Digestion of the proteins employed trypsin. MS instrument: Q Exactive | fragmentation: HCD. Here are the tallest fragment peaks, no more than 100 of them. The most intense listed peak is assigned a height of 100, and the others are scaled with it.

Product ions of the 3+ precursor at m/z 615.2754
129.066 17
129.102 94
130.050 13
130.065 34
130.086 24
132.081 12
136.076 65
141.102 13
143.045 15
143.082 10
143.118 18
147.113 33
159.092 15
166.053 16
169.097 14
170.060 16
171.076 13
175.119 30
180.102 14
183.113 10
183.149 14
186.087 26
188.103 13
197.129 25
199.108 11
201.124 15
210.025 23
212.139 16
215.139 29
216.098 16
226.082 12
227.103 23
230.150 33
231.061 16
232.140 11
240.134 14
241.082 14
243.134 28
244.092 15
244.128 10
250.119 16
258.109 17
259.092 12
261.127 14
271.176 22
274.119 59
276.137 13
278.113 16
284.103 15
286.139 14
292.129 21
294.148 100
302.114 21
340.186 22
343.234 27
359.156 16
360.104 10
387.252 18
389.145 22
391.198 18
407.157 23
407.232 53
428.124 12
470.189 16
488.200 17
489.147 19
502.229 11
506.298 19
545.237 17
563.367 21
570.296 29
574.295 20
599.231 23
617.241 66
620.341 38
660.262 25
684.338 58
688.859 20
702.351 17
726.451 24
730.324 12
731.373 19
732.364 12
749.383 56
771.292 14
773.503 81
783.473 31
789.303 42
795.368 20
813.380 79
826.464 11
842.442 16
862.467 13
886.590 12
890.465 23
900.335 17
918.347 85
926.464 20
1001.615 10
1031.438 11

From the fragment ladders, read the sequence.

For the precursor at m/z 615.2754 in charge state 3+, the neutral mass is 1842.804 Da.

y series, read from the C-terminus, starting from water plus a proton (19.018):
y1 147.113: +128.095 = K
y2 294.148: +147.035 = M(+15.99)
y3 407.232: +113.084 = L/I
y4 570.296: +163.064 = Y
y5 684.338: +114.042 = N
y6 813.380: +129.042 = E
y7 926.464: +113.084 = L/I
Taking the last y ion from MH+ leaves 917.35 = an unresolved gap

b ions, from the N-terminus, starting at a proton (1.007):
b2 302.114: +301.107 = a gap that may be D + W (this step gives no order)
b4 545.237: +243.123 = a gap that may be D + K, or R + S (this step gives no order)
b5 660.262: +115.025 = D
b6 789.303: +129.041 = E
b7 918.347: +129.044 = E
b8 1031.438: +113.091 = L/I

These singly charged ions give only part of the sequence: [301.107 Da][243.123 Da]DEELENYLM(+15.99)K. L = Leu or Ile.

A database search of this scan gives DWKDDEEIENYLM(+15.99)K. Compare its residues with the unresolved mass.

301.107 = DW (calculated 301.106)
243.123 = KD (calculated 243.122)
Its calculated mass is 1842.798 Da, and the precursor gives 1842.804.

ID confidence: very strong
Labelled peaks:
129.102 y1-H2O
130.086 y1-NH3
136.076 immonium Y
147.113 y1
159.092 immonium W
230.150 y2-CH4SO
274.119 a2
276.137 y2-H2O
284.103 b2-H2O
294.148 y2
302.114 b2
343.234 y3-CH4SO
359.156 int KDD
360.104 int DDE
389.145 int ENY-H2O
391.198 int NYL
407.157 int ENY
407.232 y3
488.200 int KDDE
489.147 int DDEE
506.298 y4-CH4SO
545.237 b4
570.296 y4
620.341 y5-CH4SO
660.262 b5
684.338 y5
749.383 y6-CH4SO
771.292 b6-H2O
789.303 b6
795.368 y6-H2O
813.380 y6
862.467 y7-CH4SO
900.335 b7-H2O
918.347 b7
926.464 y7
1031.438 b8